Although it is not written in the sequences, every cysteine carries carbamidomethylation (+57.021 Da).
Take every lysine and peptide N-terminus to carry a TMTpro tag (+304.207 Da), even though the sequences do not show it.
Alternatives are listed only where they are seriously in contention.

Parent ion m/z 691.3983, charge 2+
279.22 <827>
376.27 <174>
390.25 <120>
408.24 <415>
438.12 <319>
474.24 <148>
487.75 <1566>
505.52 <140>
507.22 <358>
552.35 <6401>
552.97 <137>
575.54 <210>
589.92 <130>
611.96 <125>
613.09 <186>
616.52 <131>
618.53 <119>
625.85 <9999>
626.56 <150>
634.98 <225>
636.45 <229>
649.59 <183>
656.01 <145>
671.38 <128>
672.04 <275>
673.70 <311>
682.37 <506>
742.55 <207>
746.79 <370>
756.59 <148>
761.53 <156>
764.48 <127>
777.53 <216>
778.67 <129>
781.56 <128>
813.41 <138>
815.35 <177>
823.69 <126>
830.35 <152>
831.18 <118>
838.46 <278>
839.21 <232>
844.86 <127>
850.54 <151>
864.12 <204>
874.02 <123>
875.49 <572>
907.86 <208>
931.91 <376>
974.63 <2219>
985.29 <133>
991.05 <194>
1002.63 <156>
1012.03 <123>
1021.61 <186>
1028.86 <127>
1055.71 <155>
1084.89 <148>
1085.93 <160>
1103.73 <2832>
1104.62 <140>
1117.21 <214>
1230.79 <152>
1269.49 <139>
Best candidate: SILQEVEFL
Est. probability: 0.99
Modifications: only the fixed ones
Elemental formula: C58[13C]7H105N11[15N]2O19
Monoisotopic mass: 1380.7825 Da
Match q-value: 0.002
Source protein: Phosphoenolpyruvate-protein phosphotransferase (ptsP, A0A5P2B0R5)
Cleavage: one end was not made by the enzyme
Order not shown by the fragments: S1-Q4, F8-L9
Peaks accounted for:
279.22 <827> y2
376.27 <174> ?
390.25 <120> ?
408.24 <415> y3
438.12 <319> ?
474.24 <148> ?
487.75 <1566> ?
505.52 <140> ?
507.22 <358> y4
552.35 <6401> ?
552.97 <137> ?
575.54 <210> ?
589.92 <130> ?
611.96 <125> ?
613.09 <186> ?
616.52 <131> ?
618.53 <119> ?
625.85 <9999> ?
626.56 <150> ?
634.98 <225> ?
636.45 <229> y5
649.59 <183> ?
656.01 <145> ?
671.38 <128> ?
672.04 <275> ?
673.70 <311> ?
682.37 <506> parent-H2O^2
742.55 <207> ?
746.79 <370> ?
756.59 <148> ?
761.53 <156> ?
764.48 <127> ?
777.53 <216> ?
778.67 <129> ?
781.56 <128> ?
813.41 <138> ?
815.35 <177> ?
823.69 <126> ?
830.35 <152> ?
831.18 <118> ?
838.46 <278> ?
839.21 <232> ?
844.86 <127> ?
850.54 <151> ?
864.12 <204> ?
874.02 <123> ?
875.49 <572> b5
907.86 <208> ?
931.91 <376> ?
974.63 <2219> b6
985.29 <133> ?
991.05 <194> ?
1002.63 <156> ?
1012.03 <123> ?
1021.61 <186> ?
1028.86 <127> ?
1055.71 <155> ?
1084.89 <148> ?
1085.93 <160> ?
1103.73 <2832> b7
1104.62 <140> b7 isotope
1117.21 <214> ?
1230.79 <152> ?
1269.49 <139> ?

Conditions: The sample was sourced from Streptomyces venezuelae. The study asks how the response regulator MtrA controls development in Streptomyces venezuelae, whose deletion mutant is bald on R2YE but sporulates on MYM agar. Wild-type and mtrA deletion strains were grown on MYM or R2YE (without glucose) agar and compared by TMT-multiplexed proteomics. Mycelium from 5-day agar colonies lysed (SDS, French press, boiling), methanol/chloroform precipitated, trypsin digested, TMT16plex (12 channels) labelled, pooled, high-pH reversed-phase fractionated, analysed on Orbitrap Eclipse with RTS. Sample conditions: strain: NRRL B-65442; material: mycelium from agar colonies; time: 5 days; mixed channels: wild type and mtrA deletion, each on MYM agar and R2YE agar; genome: NZ_CP018074.1. Enzymatic digestion was performed using trypsin. Instrument = Orbitrap Eclipse; fragmentation = CID. Expect fragment mass errors of up to 0.5 m/z.